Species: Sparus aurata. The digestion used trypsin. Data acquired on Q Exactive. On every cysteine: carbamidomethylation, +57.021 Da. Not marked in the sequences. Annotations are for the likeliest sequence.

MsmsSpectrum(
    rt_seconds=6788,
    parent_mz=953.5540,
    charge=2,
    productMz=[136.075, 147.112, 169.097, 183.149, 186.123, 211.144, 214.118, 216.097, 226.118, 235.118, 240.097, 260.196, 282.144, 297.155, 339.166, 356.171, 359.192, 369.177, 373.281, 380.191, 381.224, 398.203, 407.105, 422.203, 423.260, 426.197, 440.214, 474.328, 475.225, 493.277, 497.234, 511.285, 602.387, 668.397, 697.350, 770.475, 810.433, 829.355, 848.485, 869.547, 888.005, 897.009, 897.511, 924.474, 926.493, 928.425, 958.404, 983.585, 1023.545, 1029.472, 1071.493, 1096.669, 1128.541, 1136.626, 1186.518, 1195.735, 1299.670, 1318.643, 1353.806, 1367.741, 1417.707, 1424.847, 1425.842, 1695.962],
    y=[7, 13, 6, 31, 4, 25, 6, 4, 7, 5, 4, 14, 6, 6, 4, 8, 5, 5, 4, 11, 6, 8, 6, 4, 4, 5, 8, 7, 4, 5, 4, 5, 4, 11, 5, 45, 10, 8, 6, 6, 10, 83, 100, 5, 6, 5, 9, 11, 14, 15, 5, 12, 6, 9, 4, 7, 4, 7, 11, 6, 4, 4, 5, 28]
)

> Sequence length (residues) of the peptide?
20 amino acid residues.

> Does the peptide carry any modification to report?
Modifications to report: none.

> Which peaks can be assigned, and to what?
147.112 y1 +K, 260.196 y2 +L, 373.281 y3 +I, 474.328 y4 +T, 602.387 y6 +GA, 770.475 y8 +PA, 869.547 y9 +V, 983.585 y10 +N, 1096.669 y11 +L, 1195.735 y12 +V, 1353.806 y14 +GT, 1424.847 y15 +A, 1695.962 y18 +PSS, 848.485 y18++, 897.009 y19++ +P, 211.144 b2 +IP, 810.433 b9, 1136.626 b12 +LNV, 668.397 y14-H2O++, 888.005 y19-H2O++, 183.149 a2, 169.097 internal PA, 186.123 internal NV-CO, 214.118 internal NV, 216.097 internal SAG, 226.118 internal PAG, 282.144 internal PPS, 297.155 internal PAGA, 369.177 internal PPSS, 398.203 internal PAGAT, 440.214 internal PPSSA, 497.234 internal PPSSAG, 511.285 internal PAGATI, 897.511 y19++ isotope, 1425.842 y15 isotope

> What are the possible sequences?
* IPPSSAGTVLNVPAGATILK [99%]

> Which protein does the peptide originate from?
Host cell factor 1 (hcfc1a, A0A671W569), residues 552 to 571.

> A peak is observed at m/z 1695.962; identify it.
The annotation at m/z 1695.962 is y18, which stands for the last 18 residues (PSSAGTVLNVPAGATILK), charge 1+.

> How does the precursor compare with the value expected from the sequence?
Calculation gives m/z 953.5540, hence an error of 0.0 ppm.